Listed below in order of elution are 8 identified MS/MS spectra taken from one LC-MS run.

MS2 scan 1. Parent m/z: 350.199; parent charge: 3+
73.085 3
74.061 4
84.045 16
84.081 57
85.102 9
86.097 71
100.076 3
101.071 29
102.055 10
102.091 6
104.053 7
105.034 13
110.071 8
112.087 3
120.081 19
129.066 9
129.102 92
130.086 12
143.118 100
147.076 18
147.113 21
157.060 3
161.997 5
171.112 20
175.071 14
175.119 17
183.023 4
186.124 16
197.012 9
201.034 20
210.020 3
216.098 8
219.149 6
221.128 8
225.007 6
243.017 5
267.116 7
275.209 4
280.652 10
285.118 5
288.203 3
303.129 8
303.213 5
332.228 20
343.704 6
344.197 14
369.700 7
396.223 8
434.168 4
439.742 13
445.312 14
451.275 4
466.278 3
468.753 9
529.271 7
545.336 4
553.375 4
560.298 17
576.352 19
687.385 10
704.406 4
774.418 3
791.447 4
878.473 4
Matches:
* AVSSQMIGKK, 0.99
Calculated mass: 1047.5747 Da | Bonds covered: 8 of 9 | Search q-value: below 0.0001
Labelled peaks:
143.118	a2
129.102	y1-H2O
86.097	imm(L/I)
84.081	imm(K-NH3)
101.071	imm(Q)
147.113	y1
332.228	y3
171.112	b2
576.352	y5
147.076	int(SS-CO)
84.045	imm(Q-NH3)
186.124	int(GK)
445.312	y4
175.071	int(SS)
344.197	parent-H2O³⁺
439.742	y8²⁺
130.086	y1-NH3
687.385	y6-NH3
396.223	y7²⁺
216.098	int(SQ)
303.129	int(SSQ)
104.053	imm(M)
285.118	int(SSQ-H2O)
434.168	int(SSQM)
878.473	y8
74.061	y1²⁺
791.447	y7
275.209	y2
704.406	y6
774.418	y7-NH3
157.060	int(SS-H2O)

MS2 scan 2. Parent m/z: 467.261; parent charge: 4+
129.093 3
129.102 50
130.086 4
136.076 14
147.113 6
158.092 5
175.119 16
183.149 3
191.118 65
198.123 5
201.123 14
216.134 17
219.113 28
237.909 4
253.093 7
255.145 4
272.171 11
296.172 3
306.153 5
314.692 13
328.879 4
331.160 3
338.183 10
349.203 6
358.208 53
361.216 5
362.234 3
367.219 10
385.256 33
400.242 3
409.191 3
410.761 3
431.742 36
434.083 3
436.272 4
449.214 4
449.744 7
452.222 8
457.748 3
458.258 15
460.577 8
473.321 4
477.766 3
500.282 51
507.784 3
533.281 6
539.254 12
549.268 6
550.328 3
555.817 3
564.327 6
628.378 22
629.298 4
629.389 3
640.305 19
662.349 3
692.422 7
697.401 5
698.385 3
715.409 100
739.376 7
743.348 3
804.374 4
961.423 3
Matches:
* DIKKGEKNTIVTSYNR, 0.90
Calculated mass: 1865.0007 Da | Bonds covered: 7 of 15 | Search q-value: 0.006
Labelled peaks:
640.305	y5
175.119	y1
201.123	a2
136.076	imm(Y)
539.254	y4
452.222	y3
739.376	y6
564.327	b10²⁺
158.092	y1-NH3
507.784	b9²⁺
555.817	b10-NH3²⁺
400.242	b7²⁺

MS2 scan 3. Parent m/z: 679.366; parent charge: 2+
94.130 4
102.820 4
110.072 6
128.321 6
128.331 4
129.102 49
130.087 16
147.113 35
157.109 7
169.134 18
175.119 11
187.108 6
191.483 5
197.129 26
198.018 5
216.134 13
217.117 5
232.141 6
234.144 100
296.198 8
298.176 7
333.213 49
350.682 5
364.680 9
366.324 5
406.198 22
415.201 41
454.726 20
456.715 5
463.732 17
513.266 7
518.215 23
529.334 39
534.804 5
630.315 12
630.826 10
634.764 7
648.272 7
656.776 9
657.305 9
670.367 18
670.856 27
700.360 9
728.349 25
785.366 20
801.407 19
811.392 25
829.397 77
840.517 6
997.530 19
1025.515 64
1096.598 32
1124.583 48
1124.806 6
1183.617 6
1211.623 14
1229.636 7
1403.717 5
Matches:
* RNSC(cam)PLTPVVSK, 0.99
Calculated mass: 1356.7184 Da | Bonds covered: 7 of 11 | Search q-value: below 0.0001
Labelled peaks:
234.144	y2
829.397	b7
1025.515	b9
129.102	y1-H2O
333.213	y3
1124.583	b10
415.201	b7²⁺
529.334	y5
147.113	y1
1096.598	a10
670.856	parent-NH3²⁺
197.129	int(PV)
728.349	b6
811.392	b7-H2O
518.215	b4
406.198	b7-H2O²⁺
454.726	b8-H2O²⁺
801.407	a7
997.530	a9
670.367	parent-H2O²⁺
169.134	int(PV-CO)
463.732	b8²⁺
130.087	y1-NH3
1211.623	b11
216.134	y2-H2O
364.680	b6²⁺
700.360	a6
296.198	int(PVV)
298.176	int(TPV)
513.266	b9²⁺
840.517	y8
1183.617	y11-H2O
187.108	int(VS)
217.117	y2-NH3

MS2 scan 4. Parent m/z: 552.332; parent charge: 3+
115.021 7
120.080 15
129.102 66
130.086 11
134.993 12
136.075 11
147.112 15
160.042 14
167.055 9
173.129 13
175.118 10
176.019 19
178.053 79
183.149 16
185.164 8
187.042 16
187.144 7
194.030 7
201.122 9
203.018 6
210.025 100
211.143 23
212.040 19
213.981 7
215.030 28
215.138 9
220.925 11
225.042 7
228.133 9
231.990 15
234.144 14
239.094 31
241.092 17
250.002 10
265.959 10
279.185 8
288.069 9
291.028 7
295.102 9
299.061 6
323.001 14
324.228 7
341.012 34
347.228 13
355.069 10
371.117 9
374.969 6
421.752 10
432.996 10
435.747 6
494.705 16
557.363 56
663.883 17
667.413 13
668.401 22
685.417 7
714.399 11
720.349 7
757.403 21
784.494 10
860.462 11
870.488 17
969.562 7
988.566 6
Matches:
* KKELEEIVQPIISK as its M+1 isotope, 0.90
Calculated mass: 1652.9713 Da | Bonds covered: 8 of 13
Labelled peaks:
129.102	b2²⁺
557.363	y5
668.401	y6-NH3
757.403	b6
870.488	b7
147.112	y1
234.144	y2
347.228	y3
667.413	y6-H2O
130.086	y1-NH3
784.494	y7
279.185	y5²⁺
685.417	y6
969.562	b8
324.228	int(PII)
435.747	b7²⁺

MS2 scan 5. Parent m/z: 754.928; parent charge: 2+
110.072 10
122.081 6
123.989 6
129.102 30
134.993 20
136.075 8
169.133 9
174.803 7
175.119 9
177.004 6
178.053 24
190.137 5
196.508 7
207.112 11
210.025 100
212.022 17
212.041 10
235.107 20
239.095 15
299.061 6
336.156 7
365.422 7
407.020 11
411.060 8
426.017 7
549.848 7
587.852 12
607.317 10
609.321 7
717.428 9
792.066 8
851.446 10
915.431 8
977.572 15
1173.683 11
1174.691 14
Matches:
* SFTPVFLGSALKNK, 0.90
Calculated mass: 1507.8399 Da | Bonds covered: 4 of 13 | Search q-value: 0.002
Labelled peaks:
129.102	y1-H2O
235.107	b2
977.572	y9
1174.691	y11 isotope
1173.683	y11
207.112	a2
717.428	y7
336.156	b3

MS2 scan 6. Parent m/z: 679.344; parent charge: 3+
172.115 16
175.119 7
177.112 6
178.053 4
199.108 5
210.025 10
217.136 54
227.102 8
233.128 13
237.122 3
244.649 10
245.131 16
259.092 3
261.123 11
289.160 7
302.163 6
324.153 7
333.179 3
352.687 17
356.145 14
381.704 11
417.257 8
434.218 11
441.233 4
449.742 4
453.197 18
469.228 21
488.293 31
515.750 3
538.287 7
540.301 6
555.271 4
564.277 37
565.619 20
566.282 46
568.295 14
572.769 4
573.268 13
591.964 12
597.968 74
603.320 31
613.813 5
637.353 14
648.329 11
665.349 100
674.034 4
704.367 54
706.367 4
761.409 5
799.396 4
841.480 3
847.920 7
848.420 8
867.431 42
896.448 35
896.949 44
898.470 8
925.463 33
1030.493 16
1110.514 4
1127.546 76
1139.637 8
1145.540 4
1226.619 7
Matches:
* MLPPEELVPYYTDAKNR, 0.99
Calculated mass: 2035.0085 Da | Bonds covered: 13 of 16 | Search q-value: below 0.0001
Labelled peaks:
665.349	int(PPEELV)
1127.546	y9
597.968	y15³⁺
217.136	a2
704.367	y6
566.282	int(PPEEL)
896.949	y15²⁺ isotope
867.431	y7
564.277	y9²⁺
896.448	y15²⁺
603.320	y5
488.293	y4
469.228	int(PEEL)
565.619	y14³⁺
453.197	int(PPEE)
352.687	y6²⁺
1030.493	y8
245.131	b2
356.145	int(PEE)
568.295	int(PEELV)
233.128	int(PY-CO)
434.218	y7²⁺
261.123	int(PY)
244.649	y4²⁺
417.257	y3
848.420	y14²⁺ isotope
227.102	int(PE)
324.153	int(PPE)
289.160	y2
1226.619	y10
847.920	y14²⁺
175.119	y1
302.163	y5²⁺
199.108	int(PE-CO)
613.813	y10²⁺
555.271	y9-H2O²⁺
799.396	y13²⁺
1110.514	y9-NH3
259.092	int(EE)
515.750	y8²⁺
Further peaks fit a co-eluting peptide: ETRLVLEVAQHLGESTVR (3+, m/z 679.71): y6 648.329, y7 761.409, b7 841.480, y8 898.470, b10 1139.637

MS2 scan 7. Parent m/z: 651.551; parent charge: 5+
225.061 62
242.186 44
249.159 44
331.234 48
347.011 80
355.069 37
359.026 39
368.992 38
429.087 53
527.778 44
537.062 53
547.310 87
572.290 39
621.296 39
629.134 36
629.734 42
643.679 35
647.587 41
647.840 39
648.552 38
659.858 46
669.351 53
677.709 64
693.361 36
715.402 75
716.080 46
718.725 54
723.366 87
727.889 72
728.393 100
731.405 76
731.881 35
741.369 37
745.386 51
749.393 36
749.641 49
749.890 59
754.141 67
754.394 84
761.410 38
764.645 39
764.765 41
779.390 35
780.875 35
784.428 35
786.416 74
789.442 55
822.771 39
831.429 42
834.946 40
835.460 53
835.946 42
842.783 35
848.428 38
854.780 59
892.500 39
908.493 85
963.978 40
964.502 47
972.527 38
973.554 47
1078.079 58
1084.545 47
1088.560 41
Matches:
* LKEVQMHSFPLQFTLHC(cam)ALLANKTDLAK, 0.90
Calculated mass: 3252.7151 Da | Bonds covered: 12 of 27 | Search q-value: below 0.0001
Labelled peaks:
728.393	y13²⁺ isotope
723.366	b18³⁺
547.310	y5
908.493	y16²⁺
727.889	y13²⁺
789.442	y7
718.725	y19³⁺
331.234	y3
1084.545	b18²⁺
973.554	y9
242.186	b2
834.946	y15²⁺
972.527	y17²⁺
848.428	b7-H2O
784.428	y14²⁺

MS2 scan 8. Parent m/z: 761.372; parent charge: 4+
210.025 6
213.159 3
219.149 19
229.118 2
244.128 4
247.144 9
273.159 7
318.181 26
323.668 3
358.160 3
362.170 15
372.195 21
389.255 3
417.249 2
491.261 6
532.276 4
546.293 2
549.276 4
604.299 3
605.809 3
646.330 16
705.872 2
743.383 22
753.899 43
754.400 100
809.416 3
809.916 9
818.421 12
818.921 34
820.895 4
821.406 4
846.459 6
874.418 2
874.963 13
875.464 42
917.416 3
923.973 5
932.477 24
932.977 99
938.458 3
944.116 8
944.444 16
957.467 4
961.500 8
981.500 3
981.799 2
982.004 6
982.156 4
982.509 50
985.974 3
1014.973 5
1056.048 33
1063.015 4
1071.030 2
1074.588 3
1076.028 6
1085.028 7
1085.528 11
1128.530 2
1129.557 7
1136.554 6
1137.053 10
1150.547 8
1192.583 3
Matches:
* VLADRFGSPADSWWRPEPTMPPTSWR, 0.90
Calculated mass: 3041.4606 Da | Bonds covered: 11 of 25 | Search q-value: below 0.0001
Labelled peaks:
743.383	y6
372.195	y6²⁺
646.330	y5
944.444	y24³⁺ isotope
1085.528	b19²⁺ isotope
944.116	y24³⁺
1150.547	b20²⁺
1085.028	b19²⁺
1129.557	b11
1076.028	b19-H2O²⁺
846.459	b8
1014.973	y16²⁺
957.467	y15²⁺
549.276	y4
820.895	y13²⁺
985.974	b17²⁺
213.159	b2
323.668	y5²⁺
874.418	y7
981.799	y25³⁺

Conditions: Organisms in this study: Homo sapiens and Mus musculus. Protein digestion was performed with trypsin. The mass spectrometer used for acquisition was Q Exactive.